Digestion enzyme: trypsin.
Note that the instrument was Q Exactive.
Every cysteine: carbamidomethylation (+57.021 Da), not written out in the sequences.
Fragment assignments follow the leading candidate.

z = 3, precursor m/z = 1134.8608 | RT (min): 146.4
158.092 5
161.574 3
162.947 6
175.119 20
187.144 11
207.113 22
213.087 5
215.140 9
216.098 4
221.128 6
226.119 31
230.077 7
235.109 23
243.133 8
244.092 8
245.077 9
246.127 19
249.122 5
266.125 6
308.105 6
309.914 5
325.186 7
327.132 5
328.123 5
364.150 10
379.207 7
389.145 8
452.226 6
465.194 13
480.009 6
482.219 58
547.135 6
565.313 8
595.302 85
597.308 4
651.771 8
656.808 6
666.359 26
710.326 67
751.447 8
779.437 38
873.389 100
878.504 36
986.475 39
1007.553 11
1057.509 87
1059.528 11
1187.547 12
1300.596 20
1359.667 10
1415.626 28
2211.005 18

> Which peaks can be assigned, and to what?
mz,ion
175.119,y1
482.219,y3
595.302,y4
710.326,y5
873.389,y6
986.475,y7
1057.509,y8
1300.596,y10
1415.626,y11
215.140,b2
666.359,b6
779.437,b7
878.504,b8
1007.553,b9
158.092,y1-NH3
465.194,y3-NH3
187.144,a2
751.447,a7
216.098,NT internal
221.128,TF-CO internal
230.077,DN internal
244.092,EN internal
245.077,DE internal
249.122,TF internal
266.125,HQ internal
308.105,FC internal
379.207,HQL internal
452.226,SVHQ internal

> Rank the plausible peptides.
TLSVHQLVENTDETFCIDNEALYDICFR, near certain, 99%

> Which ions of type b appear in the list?
b2, b6, b7, b8 and b9.